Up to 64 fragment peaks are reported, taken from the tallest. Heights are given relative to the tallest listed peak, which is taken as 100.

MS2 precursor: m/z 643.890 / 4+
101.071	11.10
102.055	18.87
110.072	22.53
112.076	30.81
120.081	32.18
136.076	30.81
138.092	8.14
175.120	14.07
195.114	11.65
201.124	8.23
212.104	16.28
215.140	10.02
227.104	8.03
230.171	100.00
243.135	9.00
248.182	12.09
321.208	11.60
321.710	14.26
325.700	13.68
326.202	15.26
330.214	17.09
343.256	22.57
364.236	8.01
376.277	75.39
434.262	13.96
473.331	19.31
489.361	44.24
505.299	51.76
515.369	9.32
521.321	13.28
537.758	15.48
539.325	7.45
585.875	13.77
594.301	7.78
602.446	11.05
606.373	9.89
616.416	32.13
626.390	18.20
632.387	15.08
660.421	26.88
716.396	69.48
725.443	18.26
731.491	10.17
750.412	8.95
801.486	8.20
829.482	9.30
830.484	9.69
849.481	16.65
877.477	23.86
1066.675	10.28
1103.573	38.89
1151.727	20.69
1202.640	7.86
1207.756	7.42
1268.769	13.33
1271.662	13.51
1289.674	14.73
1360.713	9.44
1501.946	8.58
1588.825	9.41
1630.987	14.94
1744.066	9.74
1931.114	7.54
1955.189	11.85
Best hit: (tmt)-GFAPNILENK(tmt)EGLELLK(tmt)
ID confidence: confident, 99%
Modifications: a TMT 6/10/11-plex tag on the N-terminus, a TMT 6/10/11-plex tag on K10 and a TMT 6/10/11-plex tag on K17; Monoisotopic mass: 2571.5245 Da; Share of listed intensity explained: 40%; From protein: Alpha-enolase (ENO1, P06733); Protein positions: 212-228; Protein's organism: Homo sapiens; Order taken from the database: G1-F2, P4-N5, N9-L13
Ion assignments:
mz,ion
230.171,intact tag
376.277,y1
716.396,b5
505.299,b3
489.361,y2
120.081,Imm-F
102.055,Imm-E
1630.987,y10
434.262,b2
602.446,y3
731.491,y4
1744.066,y11
830.484,b6 M+1
829.482,b6
1501.946,y9
801.486,a6

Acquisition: Origin (species): Homo sapiens. Recorded for this sample: strain: iPSC line with NKX2-1 GFP and SFTPC tdTomato reporters; material: iPSC-derived alveolar epithelial type 2 cells; genotype: doxycycline-inducible KRAS G12D in AAVS1; extract: whole proteome; tmt mix: doxycycline vs vehicle. The enzyme used for digestion was trypsin. Instrument: Q Exactive HF-X. Charge deconvolution was applied to those fragments whose charge was readable.